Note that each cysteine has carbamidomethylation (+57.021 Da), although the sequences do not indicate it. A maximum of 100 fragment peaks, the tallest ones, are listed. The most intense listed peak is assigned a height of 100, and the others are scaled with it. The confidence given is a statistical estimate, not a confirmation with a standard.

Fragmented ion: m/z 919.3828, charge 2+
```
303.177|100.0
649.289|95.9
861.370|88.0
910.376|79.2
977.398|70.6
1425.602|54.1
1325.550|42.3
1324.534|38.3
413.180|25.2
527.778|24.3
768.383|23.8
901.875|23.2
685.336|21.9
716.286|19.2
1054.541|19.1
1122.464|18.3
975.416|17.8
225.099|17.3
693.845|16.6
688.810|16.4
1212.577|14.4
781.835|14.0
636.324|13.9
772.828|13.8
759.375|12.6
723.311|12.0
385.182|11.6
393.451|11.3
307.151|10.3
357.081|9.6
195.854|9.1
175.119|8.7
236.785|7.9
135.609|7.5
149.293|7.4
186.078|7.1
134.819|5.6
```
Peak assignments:
y1	175.12
y2	303.18
y6	649.29
y8	861.37
y9	975.42
y10	1122.46
y12	1324.53
y13	1425.60
y14++	781.84
b4	413.18
b7	716.29
b9	977.40
y14-H2O++	772.83
a4	385.18
parent-H2O++	910.38
internal SH	225.10
Likeliest peptide: STSHTSDFNPN(deam)SGSDQR
Probability: 99%
Mods: deamidation on N11
Protein: Ataxin-2 (ATXN2, Q99700)
Location: 528-544
Protein's organism: Homo sapiens
Order not fixed by the main ion series: S1-S3, S6-D7, P10-N11, S12-D15

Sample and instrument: The sample was sourced from Homo sapiens. Experimental condition: run type: fraction series; strain: Hep3B; material: cells; health: hepatocellular carcinoma; method: Q Exactive, data-dependent LC-MS/MS; fraction: fraction 15. The experiment used HCD for fragmentation.